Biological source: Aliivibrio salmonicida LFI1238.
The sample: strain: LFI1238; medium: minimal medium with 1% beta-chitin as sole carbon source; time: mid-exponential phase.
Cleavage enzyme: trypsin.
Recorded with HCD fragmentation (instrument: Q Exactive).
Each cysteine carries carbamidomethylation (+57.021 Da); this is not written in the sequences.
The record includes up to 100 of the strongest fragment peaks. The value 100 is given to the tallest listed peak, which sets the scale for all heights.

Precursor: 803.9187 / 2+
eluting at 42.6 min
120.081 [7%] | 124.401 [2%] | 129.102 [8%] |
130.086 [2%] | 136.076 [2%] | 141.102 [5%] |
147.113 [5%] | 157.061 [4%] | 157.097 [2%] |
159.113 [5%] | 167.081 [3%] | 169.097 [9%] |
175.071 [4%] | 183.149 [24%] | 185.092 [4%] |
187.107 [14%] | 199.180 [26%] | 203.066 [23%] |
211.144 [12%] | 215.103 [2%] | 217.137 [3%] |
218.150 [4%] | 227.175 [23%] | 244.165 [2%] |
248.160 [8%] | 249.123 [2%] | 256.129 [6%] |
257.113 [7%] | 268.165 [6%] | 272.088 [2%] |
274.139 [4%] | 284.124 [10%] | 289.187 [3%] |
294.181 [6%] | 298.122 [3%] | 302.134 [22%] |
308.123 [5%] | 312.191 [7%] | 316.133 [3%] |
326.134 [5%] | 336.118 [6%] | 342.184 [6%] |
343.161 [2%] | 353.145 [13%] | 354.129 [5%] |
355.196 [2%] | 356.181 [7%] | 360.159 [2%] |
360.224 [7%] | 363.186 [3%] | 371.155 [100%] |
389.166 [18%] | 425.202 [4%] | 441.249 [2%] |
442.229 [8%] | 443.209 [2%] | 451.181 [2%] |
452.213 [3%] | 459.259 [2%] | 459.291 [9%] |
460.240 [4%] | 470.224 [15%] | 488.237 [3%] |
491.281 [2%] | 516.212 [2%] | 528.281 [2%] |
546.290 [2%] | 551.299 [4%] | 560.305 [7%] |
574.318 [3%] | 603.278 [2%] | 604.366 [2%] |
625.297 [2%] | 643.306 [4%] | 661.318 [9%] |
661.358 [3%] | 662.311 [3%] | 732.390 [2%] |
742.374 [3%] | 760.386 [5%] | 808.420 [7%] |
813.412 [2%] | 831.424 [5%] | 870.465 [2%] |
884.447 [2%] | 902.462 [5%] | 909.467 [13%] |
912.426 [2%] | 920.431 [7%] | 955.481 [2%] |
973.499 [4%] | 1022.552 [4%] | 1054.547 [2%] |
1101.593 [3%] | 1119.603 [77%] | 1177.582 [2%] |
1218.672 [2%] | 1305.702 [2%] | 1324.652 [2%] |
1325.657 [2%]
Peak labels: y1 147.113 | y2 218.150 | y3 289.187 | y4 360.224 | y5 459.291 | y6 574.318 | y8 808.420 | y9 909.467 | y10 1022.552 | y11 1119.603 | y11++ 560.305 | y12 1218.672 | y13 1305.702 | b2 203.066 | b3 302.134 | b4 389.166 | b5 488.237 | y1-H2O 129.102 | y1-NH3 130.086 | y11-H2O 1101.593 | y11-H2O++ 551.299 | b3-H2O 284.124 | b4-H2O 371.155 | b5-H2O 470.224 | a2 175.071 | a3 274.139 | a5 460.240 | internal-VS-CO 159.113 | internal-VS-H2O 169.097 | internal-PL-CO 183.149 | internal-VS 187.107 | internal-PL 211.144 | internal-DV 215.103 | internal-TF 249.123 | internal-PLT-H2O 294.181 | internal-PLT 312.191 | internal-TFSD 451.181 | internal-PLTF 459.259 | internal-PLTFS 546.290 | internal-PLTFSD 661.318 | immonium F 120.081
Candidate: SDVSVPLTFSDVAAAK 99%
Modifications: none
Molecular formula: C71H115N17O25
Calculated mass: 1605.8250 Da
Explained intensity: 65%
Bond coverage: 13 of 15
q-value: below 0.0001
Protein match: Iron-sulfur cluster insertion protein ErpA (erpA, B6EL03)
Location: 2-17
Species: Aliivibrio salmonicida
Stretches of unproven order: S1-D2, F9-S10